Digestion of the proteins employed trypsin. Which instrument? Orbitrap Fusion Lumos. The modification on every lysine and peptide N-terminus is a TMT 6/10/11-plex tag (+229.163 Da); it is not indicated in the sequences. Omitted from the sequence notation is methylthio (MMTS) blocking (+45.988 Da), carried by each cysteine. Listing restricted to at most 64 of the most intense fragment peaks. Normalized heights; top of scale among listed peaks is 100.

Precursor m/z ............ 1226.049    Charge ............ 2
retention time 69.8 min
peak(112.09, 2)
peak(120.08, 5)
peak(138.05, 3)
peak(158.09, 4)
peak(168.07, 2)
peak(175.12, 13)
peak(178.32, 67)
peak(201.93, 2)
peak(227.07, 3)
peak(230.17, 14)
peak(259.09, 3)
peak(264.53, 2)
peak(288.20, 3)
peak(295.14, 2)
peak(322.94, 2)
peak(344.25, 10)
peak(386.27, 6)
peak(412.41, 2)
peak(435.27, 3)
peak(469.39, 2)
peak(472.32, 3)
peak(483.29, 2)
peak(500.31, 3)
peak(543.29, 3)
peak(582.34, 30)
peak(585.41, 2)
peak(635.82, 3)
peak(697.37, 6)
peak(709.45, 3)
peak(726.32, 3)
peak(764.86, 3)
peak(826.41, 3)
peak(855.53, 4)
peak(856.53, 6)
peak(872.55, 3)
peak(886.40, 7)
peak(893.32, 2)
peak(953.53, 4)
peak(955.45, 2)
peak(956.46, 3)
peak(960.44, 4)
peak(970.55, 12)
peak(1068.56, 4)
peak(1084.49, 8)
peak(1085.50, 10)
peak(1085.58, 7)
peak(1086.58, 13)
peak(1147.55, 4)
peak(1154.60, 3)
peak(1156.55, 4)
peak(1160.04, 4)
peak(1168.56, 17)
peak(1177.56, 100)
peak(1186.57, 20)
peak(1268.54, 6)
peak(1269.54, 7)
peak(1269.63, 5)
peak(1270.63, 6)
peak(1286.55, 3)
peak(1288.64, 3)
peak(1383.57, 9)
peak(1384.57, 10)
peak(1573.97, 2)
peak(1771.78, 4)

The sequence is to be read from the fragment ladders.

Taking the precursor at m/z 1226.049 with its charge of 2+, we get a neutral mass of 2450.083 Da.

y ladder, read from the C-terminal end, beginning with water plus a proton (19.018):
y1 175.12: +156.10 = R
y2 288.20: +113.08 = L/I
y3 435.27: +147.07 = F
y4 582.34: +147.07 = F
y5 697.37: +115.03 = D
y6 826.41: +129.04 = E
y7 955.45: +129.04 = E
y8 1084.49: +129.04 = E
Between the last y ion and the whole peptide (MH+): 1366.60 = a gap that this step does not resolve

b ladder, starting at 1.007 for a proton, read from the N-terminus:
b1 386.27: +385.26 = R with the terminal +229.16
b2 500.31: +114.04 = N
b? 855.53: +355.22 = a gap that this step does not resolve
b? 970.55: +115.02 = D
b? 1085.58: +115.03 = D

The complement of y 1084.49 lies 282.03 from b 1085.58: a gap that this step does not resolve

From these steps alone: RN{355.22}DD{282.03}EEEDFFLR. L stands for leucine or isoleucine, which have the same mass.

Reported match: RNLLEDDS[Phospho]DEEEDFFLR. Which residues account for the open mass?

Gap 355.22 -> LLE (355.211)
Gap 282.03 -> S[Phospho]D (282.025)
Whole peptide: calculated 2450.084 Da, measured 2450.083.

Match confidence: high, 99%
Ion assignments: 175.12 [y(1)]; 288.20 [y(2)]; 435.27 [y(3)]; 582.34 [y(4)]; 697.37 [y(5)]; 826.41 [y(6)]; 955.45 [y(7)]; 1084.49 [y(8)]; 386.27 [b(1)]; 500.31 [b(2)]; 855.53 [b(5)]; 970.55 [b(6)]; 1085.58 [b(7)]; 158.09 [y(1)-17]; 1268.54 [y(10)-98]; 1383.57 [y(11)-98]; 483.29 [b(2)-17]; 709.45 [b(4)-17]; 953.53 [b(6)-17]; 1068.56 [b(7)-17]; 1154.60 [b(8)-98]; 1269.63 [b(9)-98]; 1771.78 [b(13)-98]; 886.40 [b(13)-98^2]; 472.32 [a(2)]; 585.41 [a(3)]; 112.09 [imm R-17]; 120.08 [imm F]; 230.17 [intact tag]; 956.46 [y(7) M+1]; 1085.50 [y(8) M+1]; 1269.54 [y(10)-98 M+1]; 1270.63 [b(9)-98 M+1]; 1384.57 [y(11)-98 M+1]